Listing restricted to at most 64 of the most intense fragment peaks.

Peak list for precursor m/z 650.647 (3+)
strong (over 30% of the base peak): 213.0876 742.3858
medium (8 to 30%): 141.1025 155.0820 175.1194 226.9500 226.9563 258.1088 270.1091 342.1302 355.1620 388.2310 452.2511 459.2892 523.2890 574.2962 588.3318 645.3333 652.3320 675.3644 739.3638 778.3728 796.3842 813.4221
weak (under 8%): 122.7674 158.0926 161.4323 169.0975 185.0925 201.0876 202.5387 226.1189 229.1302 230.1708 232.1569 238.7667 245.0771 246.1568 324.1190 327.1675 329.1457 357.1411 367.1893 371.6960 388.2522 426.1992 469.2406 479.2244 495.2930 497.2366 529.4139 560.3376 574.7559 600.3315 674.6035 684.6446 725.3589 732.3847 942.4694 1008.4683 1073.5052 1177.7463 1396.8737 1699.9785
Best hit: [+304.2071]-M[+15.9949]AESGPDEAPAGEAAAR
Certainty: very strong, 99%
Other contenders: none
Formula: C73[13C]7H129N21[15N]2O31S | Calculated mass: 1948.9121 Da | Bond coverage: 13 of 16 | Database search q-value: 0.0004 | Source protein: Oxidation resistance protein 1 (Oxr1, Q4V8B0) | Residues: 626-642 | Protein's organism: Rattus norvegicus | Precursor neutral mass: 1948.919 Da | Residues the ladder does not order: P6-D7, G12-E13
Ions assigned: 175.1194 (y1+), 246.1568 (y2+), 388.2310 (y4+), 574.2962 (y6+), 645.3333 (y7+), 742.3858 (y8+), 371.6960 (y8++), 813.4221 (y9+), 942.4694 (y10+), 452.2511 (b1+), 523.2890 (b2+), 652.3320 (b3+), 739.3638 (b4+), 796.3842 (b5+), 1008.4683 (b7+), 158.0926 (y1-NH3+), 229.1302 (y2-NH3+), 725.3589 (y8-NH3+), 459.2892 (b2-CH4SO+), 588.3318 (b3-CH4SO+), 675.3644 (b4-CH4SO+), 732.3847 (b5-CH4SO+), 778.3728 (b5-H2O+), 1073.5052 (b8-CH4SO+), 495.2930 (a2+), 141.1025 (AP-CO internal), 155.0820 (GP internal), 169.0975 (AP internal), 185.0925 (PD-CO internal), 201.0876 (AE internal), 213.0876 (PD internal), 226.1189 (PAG internal), 245.0771 (DE internal), 258.1088 (AGE internal), 270.1091 (GPD internal), 324.1190 (PDE-H2O internal), 329.1457 (AGEA internal), 342.1302 (PDE internal), 355.1620 (PAGE internal), 357.1411 (SGPD internal), 426.1992 (PAGEA internal), 497.2366 (PAGEAA internal)

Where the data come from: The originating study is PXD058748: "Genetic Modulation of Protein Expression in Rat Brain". Sample: Rattus norvegicus. Sample details: material: whole brain. Peptides were produced with trypsin as the protease. Fragmentation was carried out by HCD, with Orbitrap Fusion as the instrument.